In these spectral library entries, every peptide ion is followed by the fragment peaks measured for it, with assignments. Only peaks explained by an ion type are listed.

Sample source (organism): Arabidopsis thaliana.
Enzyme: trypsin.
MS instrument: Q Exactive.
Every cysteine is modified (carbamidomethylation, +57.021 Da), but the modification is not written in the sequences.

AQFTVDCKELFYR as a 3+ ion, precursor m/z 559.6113
428.239	49 y6 2+
463.219	33 internal-FTVD
485.249	171 y3
499.255	71 y7-H2O 2+
508.257	349 y7 2+
565.774	291 y8 2+
598.340	258 y4
615.301	280 y9 2+
665.830	391 y10 2+
709.365	54 y5-H2O
727.380	521 y5
730.354	110 y11-H2O 2+
739.367	640 y11 2+
794.881	248 y12-NH3 2+
855.472	258 y6
1015.506	421 y7
1130.532	1000 y8
1229.600	408 y9
Confidence: 99%

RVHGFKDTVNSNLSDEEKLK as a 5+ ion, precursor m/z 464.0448
381.212	107 y6 2+
393.231	136 b3
424.727	280 y7 2+
450.260	115 b4
462.251	239 b8-H2O 2+
471.250	258 b8 2+
481.273	104 y8 2+
517.341	117 y4
529.274	204 y9-H2O 2+
581.809	135 y10 2+
597.323	245 b5
621.322	176 b11 2+
628.361	109 y5-H2O
646.379	153 y5
669.829	230 b12-NH3 2+
678.344	254 b12 2+
761.400	315 y6
848.436	1000 y7
961.533	115 y8
Confidence: 99%

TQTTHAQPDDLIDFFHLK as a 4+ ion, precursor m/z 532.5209
432.201	84 b4
441.197	60 internal-PDDL
544.331	179 y4
565.800	45 y9-NH3 2+
569.266	37 b5
604.791	33 b11 2+
622.296	47 b6-H2O
640.306	85 b6
691.398	243 y5
750.349	110 b7-H2O
768.366	366 b7
788.409	45 y6-H2O
806.423	1000 y6
919.507	236 y7
1077.464	78 b10-H2O
1095.477	490 b10
1147.609	72 y9
1208.560	76 b11
Confidence: 99%

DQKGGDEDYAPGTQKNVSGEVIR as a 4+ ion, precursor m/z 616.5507
423.168	37 b8 2+
462.256	180 y13 3+
556.311	24 y5-NH3
565.316	13 y10 2+
573.337	100 y5
606.843	24 y11-H2O 2+
626.331	23 internal-PGTQKN
635.348	44 y12-H2O 2+
644.356	118 y12 2+
660.371	245 y6
683.872	150 y13-H2O 2+
692.887	1000 y13 2+
719.389	18 y14-H2O 2+
728.402	110 y14 2+
730.298	48 b7
759.439	110 y7
827.315	40 b8-H2O
845.331	431 b8
873.480	245 y8
990.381	28 b9-H2O
1001.576	151 y9
1008.392	112 b9
1079.427	77 b10
1129.636	46 y10
Confidence: 99%

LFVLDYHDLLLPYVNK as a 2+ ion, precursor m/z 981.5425
475.256	54 internal-FVLD
479.265	37 internal-HDLL
523.291	40 y4
606.345	51 y10 2+
620.342	601 y5
687.875	54 y11 2+
733.423	146 y6
846.513	45 y7
888.465	98 b7
959.606	62 y8
1003.492	319 b8
1074.630	186 y9
1116.574	538 b9
1201.665	180 a10
1211.672	280 y10
1229.660	947 b10
1342.745	1000 b11
1374.749	159 y11
1489.769	320 y12
1602.860	415 b13
1701.932	190 b14
Confidence: 99%